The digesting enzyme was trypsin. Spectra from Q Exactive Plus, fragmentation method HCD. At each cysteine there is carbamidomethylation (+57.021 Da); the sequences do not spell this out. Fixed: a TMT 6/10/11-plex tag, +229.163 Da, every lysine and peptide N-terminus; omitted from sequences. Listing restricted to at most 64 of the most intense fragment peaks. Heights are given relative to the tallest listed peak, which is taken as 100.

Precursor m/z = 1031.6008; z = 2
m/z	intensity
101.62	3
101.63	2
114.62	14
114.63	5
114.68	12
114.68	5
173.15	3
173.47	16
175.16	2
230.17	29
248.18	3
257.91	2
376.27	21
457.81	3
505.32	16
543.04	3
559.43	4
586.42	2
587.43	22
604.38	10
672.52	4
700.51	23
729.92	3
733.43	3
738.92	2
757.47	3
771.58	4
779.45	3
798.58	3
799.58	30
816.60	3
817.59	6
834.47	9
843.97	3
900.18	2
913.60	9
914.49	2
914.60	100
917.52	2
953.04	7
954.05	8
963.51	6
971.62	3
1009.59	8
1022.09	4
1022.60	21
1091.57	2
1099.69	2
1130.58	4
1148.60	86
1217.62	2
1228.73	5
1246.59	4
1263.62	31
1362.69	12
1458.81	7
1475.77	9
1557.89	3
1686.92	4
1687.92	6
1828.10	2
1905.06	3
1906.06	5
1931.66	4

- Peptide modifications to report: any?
  Yes, record deamidation on N4.

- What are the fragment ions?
  y1+ at 376.27; y2+ at 505.32; y3+ at 604.38; y4+ at 733.43; y5+ at 834.47; y6+ at 963.51; y7+ at 1091.57; y8+ at 1148.60; y9+ at 1263.62; y10+ at 1362.69; y11+ at 1475.77; b1+ at 587.43; b2+ at 700.51; b3+ at 799.58; b4+ at 914.60; b5+ at 971.62; b7+ at 1228.73; b9+ at 1458.81; b9++ at 729.92; b10+ at 1557.89; b10++ at 779.45; b11+ at 1686.92; b11++ at 843.97; y8-H2O+ at 1130.58; y9-NH3+ at 1246.59; a1+ at 559.43; a2+ at 672.52; a3+ at 771.58; prec-H2O++ at 1022.60; tag ion at 230.17; b11+ isotope at 1687.92

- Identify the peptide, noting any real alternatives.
  KIVN[Deamidated]GQETEVEK
Posterior probability: 99%

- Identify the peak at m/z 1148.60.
  The ion at m/z 1148.60 is y8+, corresponding to the last 8 residues (GQETEVEK), charge 1+.

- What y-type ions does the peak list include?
  y1, y2, y3, y4, y5, y6, y7, y8, y9, y10 and y11.

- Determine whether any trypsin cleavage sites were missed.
  1; cleavage was missed after K1.